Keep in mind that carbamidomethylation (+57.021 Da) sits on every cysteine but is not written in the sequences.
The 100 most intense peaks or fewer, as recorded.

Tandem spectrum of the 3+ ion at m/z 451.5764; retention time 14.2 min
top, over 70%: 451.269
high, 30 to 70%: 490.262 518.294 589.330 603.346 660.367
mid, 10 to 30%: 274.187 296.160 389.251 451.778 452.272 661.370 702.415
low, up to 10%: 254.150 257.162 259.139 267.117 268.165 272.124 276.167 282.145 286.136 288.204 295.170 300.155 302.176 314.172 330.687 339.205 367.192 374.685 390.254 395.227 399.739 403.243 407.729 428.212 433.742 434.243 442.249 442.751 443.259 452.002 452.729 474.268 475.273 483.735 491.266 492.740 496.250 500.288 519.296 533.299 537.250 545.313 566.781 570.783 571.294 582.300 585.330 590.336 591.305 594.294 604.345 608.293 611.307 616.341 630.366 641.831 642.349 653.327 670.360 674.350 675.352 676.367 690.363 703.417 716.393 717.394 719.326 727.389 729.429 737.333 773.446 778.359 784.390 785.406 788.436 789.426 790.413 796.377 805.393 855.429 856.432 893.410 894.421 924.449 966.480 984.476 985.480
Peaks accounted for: 533.30 = y5+, 670.36 = y6+ +H, 784.39 = y8+ +GG, 855.43 = y9+ +A, 428.21 = y9++, 984.48 = y10+ +E, 492.74 = y10++, 570.78 = y12++ +GV, 653.33 = y6-NH3+, 966.48 = y10-H2O+, 483.74 = y10-H2O++, 611.31 = y13-H2O++, 856.43 = y9+ 13C, 985.48 = y10+ 13C
Interpretation: LVGVEAGGHGLDTK
Est. probability: 0.90
Modifications: none
Calculated mass: 1351.7096 Da
Precursor mass error: -1.6 ppm
Share of listed intensity explained: 7%
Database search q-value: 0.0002
From protein: Tryptophan synthase beta chain (trpB, A0AAE6G5H1)
Position in protein: 254-267
Stretches of unproven order: L1-V2, G3-V4, G10-K14
Further peaks fit a co-eluting peptide: ELAAEITR, charge 2, m/z 451.75; its peaks: 276.17 = y2+, 314.17 = b3+, 389.25 = y3+, 518.29 = y4+, 589.33 = y5+, 660.37 = y6+, 773.45 = y7+

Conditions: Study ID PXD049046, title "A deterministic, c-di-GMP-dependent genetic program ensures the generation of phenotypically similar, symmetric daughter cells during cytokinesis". Sample: Myxococcus xanthus. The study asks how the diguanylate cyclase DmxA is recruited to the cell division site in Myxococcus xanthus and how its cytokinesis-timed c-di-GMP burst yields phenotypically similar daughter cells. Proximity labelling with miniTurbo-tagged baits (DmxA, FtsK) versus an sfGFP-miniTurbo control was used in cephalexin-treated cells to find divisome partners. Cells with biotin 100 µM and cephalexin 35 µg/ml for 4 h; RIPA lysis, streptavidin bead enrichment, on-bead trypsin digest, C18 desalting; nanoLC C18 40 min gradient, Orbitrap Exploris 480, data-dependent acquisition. The sample: material: cells; treatment: biotin 100 µM and cephalexin 35 µg/ml; time: 4 h; medium: 1% CTT liquid medium; extract: streptavidin enrichment of biotinylated proteins, on-bead tryptic digest. The proteins were cleaved with trypsin. Recorded with HCD fragmentation (instrument: Orbitrap Exploris 480).